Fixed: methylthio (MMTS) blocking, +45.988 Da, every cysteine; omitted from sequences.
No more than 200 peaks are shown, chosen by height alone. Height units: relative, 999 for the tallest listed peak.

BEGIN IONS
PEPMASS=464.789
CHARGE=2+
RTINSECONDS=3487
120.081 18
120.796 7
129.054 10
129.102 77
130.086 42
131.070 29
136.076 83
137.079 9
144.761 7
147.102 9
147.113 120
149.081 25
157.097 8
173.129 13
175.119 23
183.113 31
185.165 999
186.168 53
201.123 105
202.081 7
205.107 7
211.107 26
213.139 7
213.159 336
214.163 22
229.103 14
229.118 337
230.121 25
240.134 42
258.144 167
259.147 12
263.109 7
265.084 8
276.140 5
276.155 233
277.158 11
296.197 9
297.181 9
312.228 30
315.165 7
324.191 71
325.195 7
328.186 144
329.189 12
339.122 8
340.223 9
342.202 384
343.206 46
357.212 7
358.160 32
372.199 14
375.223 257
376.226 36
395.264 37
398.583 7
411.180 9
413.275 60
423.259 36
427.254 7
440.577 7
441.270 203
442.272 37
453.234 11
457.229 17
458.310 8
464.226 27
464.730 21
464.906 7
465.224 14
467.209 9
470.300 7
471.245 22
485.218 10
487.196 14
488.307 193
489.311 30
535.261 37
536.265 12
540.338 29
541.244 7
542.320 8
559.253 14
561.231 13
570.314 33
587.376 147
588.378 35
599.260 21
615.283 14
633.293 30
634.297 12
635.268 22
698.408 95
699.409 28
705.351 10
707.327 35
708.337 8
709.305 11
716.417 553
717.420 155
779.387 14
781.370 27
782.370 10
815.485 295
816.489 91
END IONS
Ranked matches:
1. IVEVLVEK, 99%
Elemental formula: C43H77N9O13 | Theoretical neutral mass: 927.5641 Da | Backbone bonds with an ion: 7 of 7 | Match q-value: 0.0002
Annotated peaks:
m/z 185.165: a2+
m/z 716.417: y6+
m/z 342.202: b3+
m/z 229.118: internal VE
m/z 213.159: b2+
m/z 815.485: y7+
m/z 375.223: y3+
m/z 276.155: y2+
m/z 441.270: b4+
m/z 488.307: y4+
m/z 258.144: y2-H2O+
m/z 717.420: y6+ iso1
m/z 587.376: y5+
m/z 328.186: internal VEV
m/z 147.113: y1+
m/z 201.123: internal VE-CO
m/z 698.408: y6-H2O+
m/z 816.489: y7+ iso1
m/z 129.102: y1-H2O+
m/z 324.191: b3-H2O+
m/z 413.275: a4+
m/z 186.168: a2+ iso1
m/z 343.206: b3+ iso1
m/z 130.086: y1-NH3+
m/z 442.272: b4+ iso1
m/z 376.226: y3+ iso1
m/z 423.259: b4-H2O+
m/z 588.378: y5+ iso1
m/z 489.311: y4+ iso1
m/z 312.228: internal VLV
m/z 699.409: y6-H2O+ iso1
m/z 211.107: internal VE-H2O
m/z 230.121: internal VE iso1
m/z 214.163: b2+ iso1
m/z 259.147: y2-H2O+ iso1
m/z 329.189: internal VEV iso1
m/z 277.158: y2+ iso1
m/z 325.195: b3-H2O+ iso1
m/z 470.300: y4-H2O+
m/z 357.212: y3-H2O+

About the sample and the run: The sample originates from Marchantia polymorpha. Protein digestion was performed with trypsin. Fragmentation by HCD; spectra measured on Orbitrap Exploris 480.